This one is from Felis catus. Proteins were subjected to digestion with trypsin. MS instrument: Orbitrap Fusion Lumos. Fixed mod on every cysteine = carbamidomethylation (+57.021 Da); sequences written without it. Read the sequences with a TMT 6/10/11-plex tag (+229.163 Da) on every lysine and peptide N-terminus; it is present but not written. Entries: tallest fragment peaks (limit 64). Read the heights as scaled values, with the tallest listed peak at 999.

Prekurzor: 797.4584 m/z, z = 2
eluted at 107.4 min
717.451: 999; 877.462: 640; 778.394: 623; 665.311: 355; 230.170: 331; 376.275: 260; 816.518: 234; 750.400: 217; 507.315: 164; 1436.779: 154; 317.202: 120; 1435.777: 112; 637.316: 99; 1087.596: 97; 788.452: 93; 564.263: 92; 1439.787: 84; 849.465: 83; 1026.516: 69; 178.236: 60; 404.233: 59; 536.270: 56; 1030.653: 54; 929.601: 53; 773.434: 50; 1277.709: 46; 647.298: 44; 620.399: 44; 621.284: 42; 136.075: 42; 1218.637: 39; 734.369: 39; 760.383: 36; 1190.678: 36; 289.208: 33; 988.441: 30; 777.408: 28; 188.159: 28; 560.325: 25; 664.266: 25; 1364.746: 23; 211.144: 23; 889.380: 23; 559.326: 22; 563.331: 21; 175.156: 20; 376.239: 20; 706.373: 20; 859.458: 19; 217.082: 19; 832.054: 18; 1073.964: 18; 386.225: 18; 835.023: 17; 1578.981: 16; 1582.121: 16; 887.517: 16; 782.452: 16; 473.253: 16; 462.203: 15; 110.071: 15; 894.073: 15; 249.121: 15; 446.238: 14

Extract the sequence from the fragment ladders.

At charge 2+, a precursor m/z of 797.4584 gives a neutral mass of 1592.902 Da.

With water plus a proton (19.018) as the starting point, the y ladder from the C-terminus reads:
y1 376.275: +357.257 = K(+229.16)
y2 507.315: +131.040 = M
y3 620.399: +113.084 = L/I
y4 717.451: +97.052 = P
y5 816.518: +99.067 = V
y6 929.601: +113.083 = L/I
y7 1030.653: +101.052 = T
y8 1190.678: +160.025 = C(+57.02)
y9 1277.709: +87.031 = S
Difference between MH+ and the last y ion: 316.20 = S with the terminal +229.16

b series from the N-terminal end, starting value H+ (1.007):
b1 317.202: +316.195 = S with the terminal +229.16
b2 404.233: +87.031 = S
b3 564.263: +160.030 = C(+57.02)
b4 665.311: +101.048 = T
b5 778.394: +113.083 = L/I
b6 877.462: +99.068 = V
b8 1087.596: +210.134 = a mass that would fit L/I + P
b9 1218.637: +131.041 = M
Between the last b ion and the whole peptide (MH+ - H2O): 357.26 = K(+229.16)

SSCTIVPLMK is the matched peptide, and its calculated mass is 1592.904 Da. These steps cannot tell L from I.

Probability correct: 0.99
Marked peaks:
int PL: 211.144
whole tag: 230.170
a1: 289.208
b1: 317.202
a2: 376.239
y1: 376.275
b2-H2O: 386.225
b2: 404.233
int SCTI: 462.203
y2: 507.315
a3: 536.270
b3: 564.263
y3: 620.399
a4: 637.316
b4-H2O: 647.298
b4: 665.311
y4: 717.451
a5: 750.400
b5-H2O: 760.383
b5: 778.394
p-H2O^2+: 788.452
y5: 816.518
a6: 849.465
b6-H2O: 859.458
b6: 877.462
y6: 929.601
y7: 1030.653
b8: 1087.596
y8: 1190.678
b9: 1218.637
y9: 1277.709